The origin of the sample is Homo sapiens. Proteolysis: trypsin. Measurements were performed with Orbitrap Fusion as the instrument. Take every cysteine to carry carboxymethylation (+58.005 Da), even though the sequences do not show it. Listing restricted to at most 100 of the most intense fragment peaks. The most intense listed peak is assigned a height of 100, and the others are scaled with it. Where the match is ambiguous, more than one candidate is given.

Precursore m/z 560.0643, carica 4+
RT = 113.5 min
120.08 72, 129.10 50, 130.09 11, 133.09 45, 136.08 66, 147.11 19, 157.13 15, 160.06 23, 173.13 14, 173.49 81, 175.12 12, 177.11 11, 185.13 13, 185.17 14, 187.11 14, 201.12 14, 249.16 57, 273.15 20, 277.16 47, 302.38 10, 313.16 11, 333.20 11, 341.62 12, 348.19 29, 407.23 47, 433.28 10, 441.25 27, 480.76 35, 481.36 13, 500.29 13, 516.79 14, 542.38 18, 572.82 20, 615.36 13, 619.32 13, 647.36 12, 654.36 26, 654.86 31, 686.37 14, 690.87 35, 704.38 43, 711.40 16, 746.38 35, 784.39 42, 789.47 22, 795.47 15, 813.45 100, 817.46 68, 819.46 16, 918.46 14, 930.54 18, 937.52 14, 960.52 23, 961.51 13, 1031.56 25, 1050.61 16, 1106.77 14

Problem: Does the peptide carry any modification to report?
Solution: The answer is no.

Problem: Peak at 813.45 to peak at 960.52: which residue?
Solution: The two peaks differ by 147.07; this matches phenylalanine (F), residue mass 147.07.

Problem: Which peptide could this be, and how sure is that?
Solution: KIGSGGFGLIYLAFPTNKPEK [0.99]

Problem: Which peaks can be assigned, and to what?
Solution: imm(F) (120.08), y1-H2O (129.10), y1-NH3 (130.09), imm(Y) (136.08), y1 (147.11), internal LA-CO (157.13), internal LA (185.13), y3++ (187.11), internal IY-CO (249.16), internal IY (277.16), internal YLA (348.19), y7++ (407.23), internal PTNK (441.25), y8++ (480.76), b6 (500.29), y10++ (572.82), y5 (615.36), b7 (647.36), y11++ (654.36), y11++ 13C (654.86), b8-H2O (686.37), b8 (704.38), y7 (813.45), b9 (817.46), b10 (930.54), y8 (960.52), y18-NH3++ (961.51), y9 (1031.56)